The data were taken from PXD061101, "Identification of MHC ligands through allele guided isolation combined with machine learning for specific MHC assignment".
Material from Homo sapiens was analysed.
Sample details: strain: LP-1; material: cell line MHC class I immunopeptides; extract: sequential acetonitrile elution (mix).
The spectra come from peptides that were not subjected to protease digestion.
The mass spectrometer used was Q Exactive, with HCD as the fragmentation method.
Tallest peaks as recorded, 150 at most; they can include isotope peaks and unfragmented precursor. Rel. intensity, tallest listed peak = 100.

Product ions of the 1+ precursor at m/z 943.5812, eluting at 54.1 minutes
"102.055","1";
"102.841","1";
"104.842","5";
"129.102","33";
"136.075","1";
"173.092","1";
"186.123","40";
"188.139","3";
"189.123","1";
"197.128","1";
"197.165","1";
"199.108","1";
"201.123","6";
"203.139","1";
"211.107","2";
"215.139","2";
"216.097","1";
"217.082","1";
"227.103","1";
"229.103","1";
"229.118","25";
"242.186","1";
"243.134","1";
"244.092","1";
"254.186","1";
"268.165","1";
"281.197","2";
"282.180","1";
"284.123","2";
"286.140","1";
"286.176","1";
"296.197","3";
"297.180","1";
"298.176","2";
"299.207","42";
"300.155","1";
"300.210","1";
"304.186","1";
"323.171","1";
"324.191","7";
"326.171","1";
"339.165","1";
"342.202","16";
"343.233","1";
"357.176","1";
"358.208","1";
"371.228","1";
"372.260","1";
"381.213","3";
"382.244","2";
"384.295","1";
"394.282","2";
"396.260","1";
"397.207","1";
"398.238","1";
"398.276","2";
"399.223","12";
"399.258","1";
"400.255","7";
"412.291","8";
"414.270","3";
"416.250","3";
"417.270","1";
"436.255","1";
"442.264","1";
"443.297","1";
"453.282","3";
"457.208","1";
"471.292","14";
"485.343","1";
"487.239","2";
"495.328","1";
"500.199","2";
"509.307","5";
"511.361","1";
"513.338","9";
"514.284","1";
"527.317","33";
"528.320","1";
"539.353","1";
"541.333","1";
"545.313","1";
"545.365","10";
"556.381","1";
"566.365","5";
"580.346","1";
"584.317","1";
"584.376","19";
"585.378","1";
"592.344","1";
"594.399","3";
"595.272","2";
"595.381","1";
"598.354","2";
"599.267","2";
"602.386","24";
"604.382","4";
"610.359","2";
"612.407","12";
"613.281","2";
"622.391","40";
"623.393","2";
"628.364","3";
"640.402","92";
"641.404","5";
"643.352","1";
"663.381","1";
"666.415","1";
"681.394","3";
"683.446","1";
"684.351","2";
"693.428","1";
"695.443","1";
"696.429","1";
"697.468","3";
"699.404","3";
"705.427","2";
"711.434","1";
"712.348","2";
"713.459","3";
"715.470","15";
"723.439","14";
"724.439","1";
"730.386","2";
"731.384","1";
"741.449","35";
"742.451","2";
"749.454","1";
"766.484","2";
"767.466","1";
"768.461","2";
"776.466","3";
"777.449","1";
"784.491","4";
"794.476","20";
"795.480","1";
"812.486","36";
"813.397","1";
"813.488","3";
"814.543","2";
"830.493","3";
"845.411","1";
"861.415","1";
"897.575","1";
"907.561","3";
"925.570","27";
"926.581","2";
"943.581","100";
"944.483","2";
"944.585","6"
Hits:
1. EVIGKITAL	near certain
Modifications: none
Chemical formula: C43H78N10O13
Monoisotopic mass: 942.5750 Da
Precursor mass error: -1.1 ppm
Matched intensity: 77%
Bonds covered: 8 of 8
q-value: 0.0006
Neutral mass: 942.574 Da
Interpreted peaks: 102.055 -> a1, 173.092 -> internal TA, 186.123 -> internal GK, 197.128 -> internal IT-H2O, 201.123 -> a2, 203.139 -> y2, 215.139 -> internal IT, 229.118 -> b2, 242.186 -> internal KI, 286.176 -> y3-H2O, 299.207 -> internal IGK, 300.210 -> internal IGK M+1, 304.186 -> y3, 342.202 -> b3, 343.233 -> internal KIT, 371.228 -> a4, 381.213 -> b4-H2O, 398.276 -> internal VIGK, 399.223 -> b4, 399.258 -> y4-H2O, 400.255 -> internal GKIT, 412.291 -> internal IGKI, 414.270 -> internal KITA, 417.270 -> y4, 509.307 -> b5-H2O, 527.317 -> b5, 528.320 -> b5 M+1, 545.365 -> y5, 584.376 -> y6-H2O, 585.378 -> y6-H2O M+1, 602.386 -> y6, 612.407 -> a6, 622.391 -> b6-H2O, 623.393 -> b6-H2O M+1, 640.402 -> b6, 641.404 -> b6 M+1, 713.459 -> a7, 715.470 -> y7, 723.439 -> b7-H2O, 724.439 -> b7-H2O M+1, 741.449 -> b7, 742.451 -> b7 M+1, 784.491 -> a8, 794.476 -> b8-H2O, 795.480 -> b8-H2O M+1, 812.486 -> b8, 813.488 -> b8 M+1, 814.543 -> y8, 925.570 -> parent-H2O, 926.581 -> parent-H2O M+1, 943.581 -> parent, 944.585 -> parent M+1